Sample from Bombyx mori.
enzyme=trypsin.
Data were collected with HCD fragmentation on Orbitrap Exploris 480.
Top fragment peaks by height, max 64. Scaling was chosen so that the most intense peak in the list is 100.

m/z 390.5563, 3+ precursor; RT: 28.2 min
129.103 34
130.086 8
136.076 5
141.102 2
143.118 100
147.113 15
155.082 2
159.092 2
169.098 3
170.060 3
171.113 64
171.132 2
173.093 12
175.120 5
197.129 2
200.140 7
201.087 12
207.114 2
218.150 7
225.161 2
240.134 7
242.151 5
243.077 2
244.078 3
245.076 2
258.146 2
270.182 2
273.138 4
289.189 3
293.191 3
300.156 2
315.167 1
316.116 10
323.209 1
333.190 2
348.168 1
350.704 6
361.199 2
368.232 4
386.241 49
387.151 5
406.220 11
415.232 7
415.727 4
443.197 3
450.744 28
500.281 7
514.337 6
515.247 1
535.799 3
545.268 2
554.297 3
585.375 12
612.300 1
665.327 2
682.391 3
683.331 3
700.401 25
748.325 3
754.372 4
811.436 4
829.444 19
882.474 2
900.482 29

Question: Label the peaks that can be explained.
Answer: 147.113 y1, 218.150 y2, 289.189 y3, 386.241 y4, 514.337 y5, 585.375 y6, 293.191 y6++, 700.401 y7, 350.704 y7++, 829.444 y8, 900.482 y9, 450.744 y9++, 500.281 y10++, 535.799 y11++, 171.113 b2, 270.182 b3, 129.103 y1-H2O, 130.086 y1-NH3, 200.140 y2-H2O, 368.232 y4-H2O, 682.391 y7-H2O, 811.436 y8-H2O, 406.220 y8-H2O++, 882.474 y9-H2O, 323.209 b4-H2O, 143.118 a2, 141.102 int PA-CO, 169.098 int PA, 173.093 int AE-CO, 201.087 int AE, 240.134 int PAA, 242.151 int AVA, 245.076 int ED, 300.156 int VAE, 315.167 int DAK, 316.116 int AED, 387.151 int AEDA

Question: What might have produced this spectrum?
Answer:
- VAVAEDAKPAAK | 0.99

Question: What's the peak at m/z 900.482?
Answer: The peak at m/z 900.482 comes from y9, that is, the last 9 residues (AEDAKPAAK), charge 1+.

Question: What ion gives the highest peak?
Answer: What appears at m/z 143.118 is a2, namely the first 2 residues (VA), charge 1+, minus CO.